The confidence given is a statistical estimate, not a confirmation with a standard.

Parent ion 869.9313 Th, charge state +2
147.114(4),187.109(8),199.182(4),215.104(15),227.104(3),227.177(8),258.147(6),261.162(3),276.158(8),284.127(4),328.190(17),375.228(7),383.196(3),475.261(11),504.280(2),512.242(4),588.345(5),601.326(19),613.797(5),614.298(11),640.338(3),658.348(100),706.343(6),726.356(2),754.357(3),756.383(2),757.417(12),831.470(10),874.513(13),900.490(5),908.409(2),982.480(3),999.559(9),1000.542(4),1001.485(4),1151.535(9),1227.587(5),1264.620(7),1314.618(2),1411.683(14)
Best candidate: DVLFLKDC(+47.98)VGPEVEK (fairly confident)
Modified residues: trioxidation on C8
Calculated monoisotopic mass: 1737.8495 Da
Precursor error: -0.8 ppm
Matched intensity: 76%
Backbone bonds with an ion: 11 of 14
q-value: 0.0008
Measured neutral mass: 1737.848 Da
Order taken from the database: D1-V2, K6-D7, P11-E12
Identified fragments:
y1 +K: 147.114
y2 +E: 276.158
y3 +V: 375.228
y5 +PE: 601.326
y6 +G: 658.348
y7 +V: 757.417
y8 +C(+47.98): 908.409
y10 +KD: 1151.535
y11 +L: 1264.620
y12 +F: 1411.683
y12^2: 706.343
b2 +DV: 215.104
b3 +L: 328.190
b4 +F: 475.261
b5 +L: 588.345
b7 +KD: 831.470
y2-H2O: 258.147
y6-H2O: 640.338
a2: 187.109
int(PE): 227.104
int(LF): 261.162
int(GPE): 284.127
int(VGPE): 383.196

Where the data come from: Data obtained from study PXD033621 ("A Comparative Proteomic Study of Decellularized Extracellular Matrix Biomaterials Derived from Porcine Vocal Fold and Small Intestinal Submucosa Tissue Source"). Sample: Sus scrofa. Recorded for this sample: material: small intestinal submucosa; treatment: decellularized (commercial). Proteolytic enzyme: trypsin. The instrument used was Orbitrap Fusion.